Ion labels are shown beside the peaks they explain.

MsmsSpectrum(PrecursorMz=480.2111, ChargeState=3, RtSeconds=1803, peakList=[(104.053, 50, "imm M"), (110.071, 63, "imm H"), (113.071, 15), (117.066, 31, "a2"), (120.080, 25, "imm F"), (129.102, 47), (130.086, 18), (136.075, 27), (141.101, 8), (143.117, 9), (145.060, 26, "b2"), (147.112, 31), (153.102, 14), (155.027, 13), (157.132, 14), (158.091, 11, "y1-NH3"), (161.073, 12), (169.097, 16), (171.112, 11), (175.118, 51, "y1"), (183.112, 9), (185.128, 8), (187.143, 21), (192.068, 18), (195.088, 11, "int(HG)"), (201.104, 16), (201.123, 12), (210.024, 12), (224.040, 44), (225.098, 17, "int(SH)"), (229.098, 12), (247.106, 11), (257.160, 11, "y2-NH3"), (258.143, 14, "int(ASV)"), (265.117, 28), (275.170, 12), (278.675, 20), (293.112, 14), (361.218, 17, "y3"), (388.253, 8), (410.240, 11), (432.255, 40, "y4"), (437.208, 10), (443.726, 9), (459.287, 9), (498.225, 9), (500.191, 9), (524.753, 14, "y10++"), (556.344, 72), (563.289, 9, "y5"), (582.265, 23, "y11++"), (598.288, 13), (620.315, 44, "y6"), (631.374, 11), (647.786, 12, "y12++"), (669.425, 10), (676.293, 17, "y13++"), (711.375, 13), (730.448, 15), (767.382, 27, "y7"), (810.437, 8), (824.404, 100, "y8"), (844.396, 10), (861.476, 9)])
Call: SGMDSHGFGMASVR (prob. 0.99)
PTMs: none
Chemical formula: C58H91N19O20S2
Theoretical neutral mass: 1437.6129 Da
Precursor error: -1.0 ppm
Explained intensity: 47%
Bond coverage: 11 of 13
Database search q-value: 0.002

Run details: enzyme=trypsin. MS/MS acquired on Q Exactive HF.